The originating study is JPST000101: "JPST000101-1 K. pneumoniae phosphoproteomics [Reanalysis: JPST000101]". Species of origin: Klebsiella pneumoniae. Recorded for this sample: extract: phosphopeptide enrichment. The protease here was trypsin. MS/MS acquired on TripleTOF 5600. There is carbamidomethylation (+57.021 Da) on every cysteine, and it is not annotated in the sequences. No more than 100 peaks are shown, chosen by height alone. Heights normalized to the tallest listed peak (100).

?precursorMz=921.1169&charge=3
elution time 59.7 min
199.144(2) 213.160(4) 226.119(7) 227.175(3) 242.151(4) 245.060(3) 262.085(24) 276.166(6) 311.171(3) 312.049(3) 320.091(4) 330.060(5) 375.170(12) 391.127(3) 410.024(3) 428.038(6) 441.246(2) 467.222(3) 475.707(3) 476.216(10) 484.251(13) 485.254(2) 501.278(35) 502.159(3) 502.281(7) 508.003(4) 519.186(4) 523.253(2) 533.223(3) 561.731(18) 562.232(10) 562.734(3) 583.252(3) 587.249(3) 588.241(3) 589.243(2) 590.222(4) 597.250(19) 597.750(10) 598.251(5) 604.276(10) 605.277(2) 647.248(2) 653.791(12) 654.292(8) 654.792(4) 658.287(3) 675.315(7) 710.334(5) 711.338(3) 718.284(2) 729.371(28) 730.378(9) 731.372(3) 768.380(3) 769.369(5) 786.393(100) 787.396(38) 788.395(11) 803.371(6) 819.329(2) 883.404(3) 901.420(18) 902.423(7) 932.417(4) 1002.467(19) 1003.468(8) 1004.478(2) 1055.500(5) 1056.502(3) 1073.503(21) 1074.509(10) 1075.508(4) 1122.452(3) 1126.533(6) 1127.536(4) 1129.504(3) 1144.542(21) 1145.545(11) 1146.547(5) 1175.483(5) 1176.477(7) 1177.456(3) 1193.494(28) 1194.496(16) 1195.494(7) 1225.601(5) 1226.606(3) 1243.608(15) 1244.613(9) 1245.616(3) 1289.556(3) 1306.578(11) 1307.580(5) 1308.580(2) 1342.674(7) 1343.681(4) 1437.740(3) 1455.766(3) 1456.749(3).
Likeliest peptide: NM[+15.9949]ITGAAQM[+15.9949]DGAILVVAATDGPMPQTR
Confidence in the match: 99%
Alternatives: nothing close
Mods: oxidation on M2 and oxidation on M9 | Theoretical neutral mass: 2760.3245 Da | Intensity explained: 79% | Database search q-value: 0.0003 | Precursor neutral mass: 2760.329 Da | Residues whose order the peaks leave open: N1-M2, G5-A6, M9-G11, P22-M23, P24-Q25, T26-R27
Peak labels: y2 = 276.17 | y4 = 501.28 | y6 = 729.37 | y7 = 786.39 | y8 = 901.42 | y9 = 1002.47 | y10 = 1073.50 | y11 = 1144.54 | y12 = 1243.61 | y13 = 1342.67 | y14 = 1455.77 | b2 = 262.09 | b3 = 375.17 | b4 = 476.22 | b6 = 604.28 | b7 = 675.32 | b8 = 803.37 | b11 = 1122.45 | b12 = 1193.49 | b13 = 1306.58 | y4-17 = 484.25 | y7-18 = 768.38 | y7-17 = 769.37 | y8-18 = 883.40 | y10-18 = 1055.50 | y11-18 = 1126.53 | y12-18 = 1225.60 | y14-18 = 1437.74 | b2-17 = 245.06 | b3-64 = 311.17 | b6-17 = 587.25 | b7-17 = 658.29 | b12-18 = 1175.48 | b13-17 = 1289.56 | internal VV = 199.14 | internal LV = 213.16 | internal PQ = 226.12 | internal IL = 227.18 | internal GAI = 242.15 | internal M[+15.9949]DG = 320.09 | internal QM[+15.9949]D = 391.13 | y4-17+i = 485.25 | y4+i = 502.28 | b6+i = 605.28 | y6+i = 730.38 | y7+i = 787.40 | y7+2i = 788.40 | y8+i = 902.42 | y9+i = 1003.47 | y9+2i = 1004.48 | y10-18+i = 1056.50 | y10+i = 1074.51 | y10+2i = 1075.51 | y11-18+i = 1127.54 | y11+i = 1145.55 | y11+2i = 1146.55 | b12-18+i = 1176.48 | b12+i = 1194.50 | b12+2i = 1195.49 | y12-18+i = 1226.61 | y12+i = 1244.61 | y12+2i = 1245.62 | b13+i = 1307.58 | b13+2i = 1308.58 | y13+i = 1343.68